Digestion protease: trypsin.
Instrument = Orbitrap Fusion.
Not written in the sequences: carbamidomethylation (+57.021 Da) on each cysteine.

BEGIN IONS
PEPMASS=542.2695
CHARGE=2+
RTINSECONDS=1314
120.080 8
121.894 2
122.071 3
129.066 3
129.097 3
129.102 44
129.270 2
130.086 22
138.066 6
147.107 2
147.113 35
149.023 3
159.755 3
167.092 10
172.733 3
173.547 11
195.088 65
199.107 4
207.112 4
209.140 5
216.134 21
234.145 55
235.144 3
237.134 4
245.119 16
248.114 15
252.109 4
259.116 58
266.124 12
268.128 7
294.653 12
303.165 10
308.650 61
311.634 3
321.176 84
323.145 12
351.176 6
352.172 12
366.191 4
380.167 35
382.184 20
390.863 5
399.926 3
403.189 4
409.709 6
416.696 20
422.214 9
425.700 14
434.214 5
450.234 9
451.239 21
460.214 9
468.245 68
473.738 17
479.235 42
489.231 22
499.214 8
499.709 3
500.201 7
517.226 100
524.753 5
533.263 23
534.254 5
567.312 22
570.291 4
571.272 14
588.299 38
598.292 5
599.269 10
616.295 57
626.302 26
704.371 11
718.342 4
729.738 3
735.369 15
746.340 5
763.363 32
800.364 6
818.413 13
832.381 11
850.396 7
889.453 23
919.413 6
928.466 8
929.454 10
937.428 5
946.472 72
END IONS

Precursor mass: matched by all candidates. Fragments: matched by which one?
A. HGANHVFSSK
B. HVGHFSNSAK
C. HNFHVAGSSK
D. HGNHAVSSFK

The answer is A. b and y ions that find a matching peak: 23 for A, 5 for B, 11 for C and 13 for D.

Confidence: near certain
Fragment matches: 147.11 -> y1 +K | 234.15 -> y2 +S | 321.18 -> y3 +S | 468.25 -> y4 +F | 567.31 -> y5 +V | 704.37 -> y6 +H | 818.41 -> y7 +N | 409.71 -> y7²⁺ | 889.45 -> y8 +A | 946.47 -> y9 +G | 473.74 -> y9²⁺ | 195.09 -> b2 +HG | 266.12 -> b3 +A | 380.17 -> b4 +N | 517.23 -> b5 +H | 259.12 -> b5²⁺ | 616.30 -> b6 +V | 308.65 -> b6²⁺ | 763.36 -> b7 +F | 382.18 -> b7²⁺ | 850.40 -> b8 +S | 425.70 -> b8²⁺ | 937.43 -> b9 +S | 129.10 -> y1-H2O | 130.09 -> y1-NH3 | 216.13 -> y2-H2O | 303.17 -> y3-H2O | 450.23 -> y4-H2O | 928.47 -> y9-H2O | 929.45 -> y9-NH3 | 248.11 -> b3-H2O | 499.21 -> b5-H2O | 500.20 -> b5-NH3 | 599.27 -> b6-NH3 | 746.34 -> b7-NH3 | 832.38 -> b8-H2O | 416.70 -> b8-H2O²⁺ | 919.41 -> b9-H2O | 460.21 -> b9-H2O²⁺ | 167.09 -> a2 | 352.17 -> a4 | 489.23 -> a5 | 588.30 -> a6 | 735.37 -> a7 | 533.26 -> p-H2O²⁺ | 129.07 -> int GA | 209.14 -> int HV-CO | 237.13 -> int HV | 252.11 -> int NH | 323.15 -> int ANH | 351.18 -> int NHV | 422.21 -> int ANHV | 120.08 -> immonium F